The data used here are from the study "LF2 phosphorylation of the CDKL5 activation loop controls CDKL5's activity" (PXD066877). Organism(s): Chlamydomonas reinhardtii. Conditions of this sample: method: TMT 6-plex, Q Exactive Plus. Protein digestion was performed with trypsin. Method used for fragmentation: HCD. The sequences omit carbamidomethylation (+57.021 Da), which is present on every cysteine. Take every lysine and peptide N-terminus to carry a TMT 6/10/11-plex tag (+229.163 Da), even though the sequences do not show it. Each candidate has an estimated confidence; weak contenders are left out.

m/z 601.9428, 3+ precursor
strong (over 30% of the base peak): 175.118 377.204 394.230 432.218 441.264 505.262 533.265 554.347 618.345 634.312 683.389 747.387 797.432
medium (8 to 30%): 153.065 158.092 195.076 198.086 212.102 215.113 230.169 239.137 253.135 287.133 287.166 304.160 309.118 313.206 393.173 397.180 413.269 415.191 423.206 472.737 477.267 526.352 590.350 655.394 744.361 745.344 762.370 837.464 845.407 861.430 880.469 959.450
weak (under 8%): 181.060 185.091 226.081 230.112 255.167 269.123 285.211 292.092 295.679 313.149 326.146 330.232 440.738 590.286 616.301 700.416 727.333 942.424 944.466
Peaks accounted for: y1+ +R = 175.12, y2+ +E = 304.16, y3+ +Q = 432.22, y4+ +T = 533.27, y5+ +T = 634.31, y6+ +Q = 762.37, b1+ +M[Oxidation] = 377.20, b2+ +Q = 505.26, b3+ +L = 618.35, b4+ +E = 747.39, b5+ +N = 861.43, y1-NH3+ = 158.09, y2-NH3+ = 287.13, y3-NH3+ = 415.19, y5-H2O+ = 616.30, y6-H2O+ = 744.36, y6-NH3+ = 745.34, y7-H3PO4+ = 845.41, y7-H3PO4++ = 423.21, y8-H3PO4+ = 959.45, b2-CH4SO+ = 441.26, b3-CH4SO+ = 554.35, b4-CH4SO+ = 683.39, b5-CH4SO+ = 797.43, b6-H3PO4+ = 944.47, a2+ = 477.27, a3+ = 590.35, int QT-H2O = 212.10, int QT = 230.11, whole tag = 230.17
Peptide call: M[Oxidation]QLENT[Phospho]QTTQER, probability 99%
PTMs: oxidation on M1 and phosphorylation on T6 | Calculated monoisotopic mass: 1802.8073 Da | Precursor error: -0.4 ppm | Share of listed intensity explained: 72% | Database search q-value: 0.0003 | Measured neutral mass: 1802.807 Da